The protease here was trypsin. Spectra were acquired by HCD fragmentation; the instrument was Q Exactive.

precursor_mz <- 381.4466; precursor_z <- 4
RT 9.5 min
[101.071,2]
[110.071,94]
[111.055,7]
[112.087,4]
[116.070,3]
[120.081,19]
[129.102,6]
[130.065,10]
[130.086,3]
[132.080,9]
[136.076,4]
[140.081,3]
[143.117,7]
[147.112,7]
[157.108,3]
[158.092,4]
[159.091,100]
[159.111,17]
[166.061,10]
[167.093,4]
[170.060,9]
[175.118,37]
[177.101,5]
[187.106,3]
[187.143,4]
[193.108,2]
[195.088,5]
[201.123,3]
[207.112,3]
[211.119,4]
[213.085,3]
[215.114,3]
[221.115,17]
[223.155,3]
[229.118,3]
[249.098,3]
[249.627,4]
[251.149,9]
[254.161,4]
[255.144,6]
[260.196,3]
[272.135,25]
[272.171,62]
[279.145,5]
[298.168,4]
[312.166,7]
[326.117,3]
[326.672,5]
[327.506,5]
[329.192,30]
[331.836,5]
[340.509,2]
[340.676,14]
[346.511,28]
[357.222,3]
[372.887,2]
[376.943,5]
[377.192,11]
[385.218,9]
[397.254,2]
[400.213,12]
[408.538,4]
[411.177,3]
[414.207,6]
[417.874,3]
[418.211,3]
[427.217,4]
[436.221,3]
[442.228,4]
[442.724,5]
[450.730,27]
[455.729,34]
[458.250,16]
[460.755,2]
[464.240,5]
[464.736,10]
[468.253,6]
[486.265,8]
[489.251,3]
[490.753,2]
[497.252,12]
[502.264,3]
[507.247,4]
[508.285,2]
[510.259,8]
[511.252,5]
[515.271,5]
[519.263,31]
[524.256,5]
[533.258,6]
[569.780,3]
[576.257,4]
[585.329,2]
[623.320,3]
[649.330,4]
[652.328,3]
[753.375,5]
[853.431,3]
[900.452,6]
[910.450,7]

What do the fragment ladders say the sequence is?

The precursor is at m/z 381.4466, its charge is 4+, and its neutral mass is 1521.757 Da.

Take water plus a proton (19.018) as the start and read the y series from the C-terminus:
y1 175.118: +156.100 = R
y2 272.171: +97.053 = P
y3 458.250: +186.079 = W
y4 652.328: +194.078 = H(+57.02)
y5 753.375: +101.047 = T
y6 900.452: +147.077 = F
End of the y ladder to MH+: 622.31 = a gap that this step does not resolve

b series from the N-terminal end, starting value H+ (1.007):
b2 272.135: +271.128 = perhaps D + R (order unknown)
b3 385.218: +113.083 = L/I
b4 486.265: +101.047 = T
b5 623.320: +137.055 = H

From these steps alone: [gap 271.128]LTHFTH[Carbamidomethyl]WPR. I and L are not distinguished.

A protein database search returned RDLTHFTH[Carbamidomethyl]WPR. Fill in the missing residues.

The gap of 271.128 is RD, calculated 271.128.
The peptide's calculated mass is 1521.759 Da.

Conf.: 0.90
Fragment ions: y1 (175.118), y2 (272.171), y3 (458.250), y4 (652.328), y4 2+ (326.672), y5 (753.375), y5 2+ (377.192), y6 (900.452), y6 2+ (450.730), y7 2+ (519.263), y7 3+ (346.511), y8 2+ (569.780), b2 (272.135), b3 (385.218), b4 (486.265), b5 (623.320), b5 2+ (312.166), b7 2+ (436.221), b8 2+ (533.258), b9 3+ (417.874), y1-H2O (157.108), y1-NH3 (158.092), y2-H2O (254.161), y2-NH3 (255.144), y3-NH3 2+ (221.115), b4-H2O (468.253), b7-H2O (853.431), b7-H2O 2+ (427.217), b8-H2O 2+ (524.256), a3 (357.222), precursor-H2O 4+ (376.943), int. DL-CO (201.123), int. DL (229.118), immonium H (110.071), immonium R-NH3 (112.087), immonium F (120.081), immonium W (159.091), b9 3+ 13C (418.211)